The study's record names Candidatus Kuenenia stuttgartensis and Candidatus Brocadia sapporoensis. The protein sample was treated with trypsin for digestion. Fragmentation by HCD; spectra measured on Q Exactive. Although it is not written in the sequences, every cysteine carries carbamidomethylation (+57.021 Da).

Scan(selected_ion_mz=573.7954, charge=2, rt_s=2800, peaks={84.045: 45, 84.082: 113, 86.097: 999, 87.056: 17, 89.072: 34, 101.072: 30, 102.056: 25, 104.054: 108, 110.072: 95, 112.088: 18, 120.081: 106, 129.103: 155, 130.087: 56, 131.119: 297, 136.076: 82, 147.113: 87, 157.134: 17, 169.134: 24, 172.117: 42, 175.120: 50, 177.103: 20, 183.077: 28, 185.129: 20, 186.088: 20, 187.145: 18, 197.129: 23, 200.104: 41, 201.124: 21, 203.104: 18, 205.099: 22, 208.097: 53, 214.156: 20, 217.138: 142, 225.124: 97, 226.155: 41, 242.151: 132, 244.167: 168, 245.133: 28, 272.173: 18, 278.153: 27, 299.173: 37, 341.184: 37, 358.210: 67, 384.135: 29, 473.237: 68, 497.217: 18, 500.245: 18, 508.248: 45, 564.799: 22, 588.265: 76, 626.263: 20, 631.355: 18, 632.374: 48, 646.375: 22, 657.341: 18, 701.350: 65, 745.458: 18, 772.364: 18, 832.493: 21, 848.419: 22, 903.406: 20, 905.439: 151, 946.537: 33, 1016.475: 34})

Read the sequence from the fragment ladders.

The precursor, m/z 573.7954 with charge state 2+, has neutral mass 1145.576 Da.

Take water plus a proton (19.018) as the start and read the y series from the C-terminus:
y1 147.113: +128.095 = K
y2 244.167: +97.054 = P
y3 358.210: +114.043 = N
y4 473.237: +115.027 = D
y5 588.265: +115.028 = D
y6 701.350: +113.085 = L/I
y7 848.419: +147.069 = F
y8 905.439: +57.020 = G
From the final y ion to the whole peptide (MH+): 241.14 = possibly L/I + Q (order not shown)

b series, reading in from the N-terminus, initial value a proton (1.007):
b2 242.151: +241.144 = possibly L/I + Q (order not shown)
b3 299.173: +57.022 = G

So far the sequence reads [gap 241.144]GFLDDNPK, with masses in place of the unread parts. Read L as L or I.

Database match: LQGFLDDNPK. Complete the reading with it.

LQ accounts for the 241.144 gap (calc. 241.143).
Peptide mass: 1145.572 Da (calculated).

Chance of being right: 0.99
Assignments: 147.113: y1, 244.167: y2, 358.210: y3, 473.237: y4, 588.265: y5, 701.350: y6, 848.419: y7, 905.439: y8, 242.151: b2, 299.173: b3, 129.103: y1-H2O, 130.087: y1-NH3, 226.155: y2-H2O, 341.184: y3-NH3, 1016.475: y9-NH3, 508.248: y9-H2O 2+, 225.124: b2-NH3, 214.156: a2, 177.103: int(GF-CO), 186.088: int(QG), 205.099: int(GF), 84.045: immonium Q-NH3, 84.082: immonium K-NH3, 86.097: immonium L/I, 87.056: immonium N, 101.072: immonium Q, 120.081: immonium F